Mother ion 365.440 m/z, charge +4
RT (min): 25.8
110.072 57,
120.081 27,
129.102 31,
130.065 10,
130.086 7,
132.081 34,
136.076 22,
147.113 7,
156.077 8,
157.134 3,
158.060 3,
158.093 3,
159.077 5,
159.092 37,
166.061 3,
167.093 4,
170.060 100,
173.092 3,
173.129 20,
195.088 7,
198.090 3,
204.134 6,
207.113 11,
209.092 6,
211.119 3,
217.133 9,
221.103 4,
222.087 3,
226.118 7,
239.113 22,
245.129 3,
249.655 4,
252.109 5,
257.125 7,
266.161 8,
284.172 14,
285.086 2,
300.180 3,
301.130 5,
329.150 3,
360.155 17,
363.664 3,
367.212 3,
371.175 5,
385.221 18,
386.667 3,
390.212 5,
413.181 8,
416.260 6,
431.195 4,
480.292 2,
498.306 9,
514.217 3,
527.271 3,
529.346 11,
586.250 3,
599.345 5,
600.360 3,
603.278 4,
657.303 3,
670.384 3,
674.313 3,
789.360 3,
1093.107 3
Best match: WDKPFDATLTHK
Estimated confidence: 0.99
Mods: none; Molecular formula: C68H99N17O19; Monoisotopic mass: 1457.7303 Da; Intensity explained: 43%; Bond coverage: 7 of 11; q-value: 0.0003; Protein match: Alpha-1-antitrypsin homolog (LOC106608112, A0A1S3SAE4); Order taken from the database: W1-P4, F5-D6
Interpreted peaks:
| m/z | ion |
|---|---|
| 110.072 | imm H |
| 159.092 | imm W |
| 129.102 | y1-H2O |
| 120.081 | imm F |
| 385.221 | y3 |
| 360.155 | int PFD |
| 284.172 | y2 |
| 498.306 | y4 |
| 266.161 | y2-H2O |
| 413.181 | b3-NH3 |
| 130.086 | y1-NH3 |
| 147.113 | y1 |
| 599.345 | y5 |
| 431.195 | int PFDA |
| 249.655 | y4 2+ |
| 527.271 | b4 |
| 657.303 | b5-NH3 |
| 329.150 | b5-NH3 2+ |
| 386.667 | b6-NH3 2+ |
| 789.360 | b6 |
| 670.384 | y6 |
| 367.212 | y3-H2O |
| 300.180 | y5 2+ |
| 480.292 | y4-H2O |

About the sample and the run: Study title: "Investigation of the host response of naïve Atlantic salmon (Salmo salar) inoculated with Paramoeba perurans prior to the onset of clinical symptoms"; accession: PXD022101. The material is from Salmo salar. Serum diluted in Tris/SDS buffer, reduced with DTT, FASP clean-up, iodoacetamide alkylation, trypsin digestion, C18 StageTip desalting; 60 min C18 nanoLC gradient, Q Exactive data-dependent top-12 HCD, label-free. Protein cleavage by trypsin. How were the spectra acquired? On Q Exactive, using HCD.